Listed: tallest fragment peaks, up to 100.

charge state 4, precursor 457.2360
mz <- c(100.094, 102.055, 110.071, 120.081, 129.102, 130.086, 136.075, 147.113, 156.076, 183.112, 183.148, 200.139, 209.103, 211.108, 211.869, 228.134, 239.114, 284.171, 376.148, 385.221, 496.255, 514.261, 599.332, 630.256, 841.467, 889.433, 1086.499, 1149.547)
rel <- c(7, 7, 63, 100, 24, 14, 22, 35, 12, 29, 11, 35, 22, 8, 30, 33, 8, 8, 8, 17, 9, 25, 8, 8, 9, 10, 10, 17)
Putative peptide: LNLQAHPYDFIETHK
How sure: confident, 99%
Mods: none; Chemical formula: C84H124N22O24; Calculated monoisotopic mass: 1824.9159 Da; Bonds covered: 7 of 14; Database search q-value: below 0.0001; From protein: Protein IolH (iolH, P42418); Position in protein: 142-156; Organism: Bacillus subtilis; Measured neutral mass: 1824.915 Da
Annotation: immonium E = 102.055, immonium H = 110.071, immonium F = 120.081, y1-H2O = 129.102, y1-NH3 = 130.086, immonium Y = 136.075, y1 = 147.113, a2 = 200.139, internal-AH = 209.103, b2-NH3 = 211.108, b2 = 228.134, internal-TH = 239.114, y2 = 284.171, internal-PYD = 376.148, y3 = 385.221, y4-H2O = 496.255, y4 = 514.261, y7 = 889.433, y9 = 1149.547

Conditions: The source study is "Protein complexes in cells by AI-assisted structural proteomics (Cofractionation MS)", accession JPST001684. The analysed material came from Bacillus subtilis subsp. subtilis str. 168. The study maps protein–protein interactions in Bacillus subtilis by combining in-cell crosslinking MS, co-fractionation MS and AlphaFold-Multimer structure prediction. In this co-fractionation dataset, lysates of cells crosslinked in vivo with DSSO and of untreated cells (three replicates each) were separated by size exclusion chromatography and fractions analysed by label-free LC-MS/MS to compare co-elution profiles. The sample: strain: 168. Proteolytic enzyme: trypsin. The spectra were recorded on Q Exactive.